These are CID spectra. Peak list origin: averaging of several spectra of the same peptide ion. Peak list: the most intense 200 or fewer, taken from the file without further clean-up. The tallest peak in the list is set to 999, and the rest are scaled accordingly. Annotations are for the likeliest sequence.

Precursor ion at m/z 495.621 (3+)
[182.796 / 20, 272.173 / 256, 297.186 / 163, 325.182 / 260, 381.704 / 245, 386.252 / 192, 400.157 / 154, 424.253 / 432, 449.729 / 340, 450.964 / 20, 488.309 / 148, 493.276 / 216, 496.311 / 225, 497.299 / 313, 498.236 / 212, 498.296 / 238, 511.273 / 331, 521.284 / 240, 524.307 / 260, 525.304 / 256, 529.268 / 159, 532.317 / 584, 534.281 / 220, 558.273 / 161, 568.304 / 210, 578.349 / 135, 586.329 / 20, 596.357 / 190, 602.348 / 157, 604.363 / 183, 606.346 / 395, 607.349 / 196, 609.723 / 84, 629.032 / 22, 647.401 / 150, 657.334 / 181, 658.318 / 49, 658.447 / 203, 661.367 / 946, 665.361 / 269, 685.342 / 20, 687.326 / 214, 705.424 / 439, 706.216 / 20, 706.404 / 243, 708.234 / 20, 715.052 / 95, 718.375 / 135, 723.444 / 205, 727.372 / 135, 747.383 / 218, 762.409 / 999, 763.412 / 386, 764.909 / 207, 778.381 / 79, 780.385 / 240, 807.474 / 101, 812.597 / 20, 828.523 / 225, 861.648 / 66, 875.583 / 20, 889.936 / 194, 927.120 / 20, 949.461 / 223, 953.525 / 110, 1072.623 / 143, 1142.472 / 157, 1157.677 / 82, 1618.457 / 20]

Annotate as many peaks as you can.
762.409 [y6] | 661.367 [y5] | 532.317 [y4] | 705.424 [b7-H2O] | 424.253 [b4] | 606.346 [b6-H2O] | 763.412 [y6 13C] | 511.273 [b5] | 325.182 [internal PNL] | 272.173 [y2] | 525.304 [internal PNLSI] | 381.704 [y6++] | 706.404 [b7-NH3] | 493.276 [b5-H2O] | 723.444 [b7] | 607.349 [b6-H2O 13C] | 953.525 [b9] | 807.474 [b8-NH3] | 1157.677 [y10-NH3]

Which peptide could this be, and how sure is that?
VPNLSIVTEFLPR
Probability: 0.99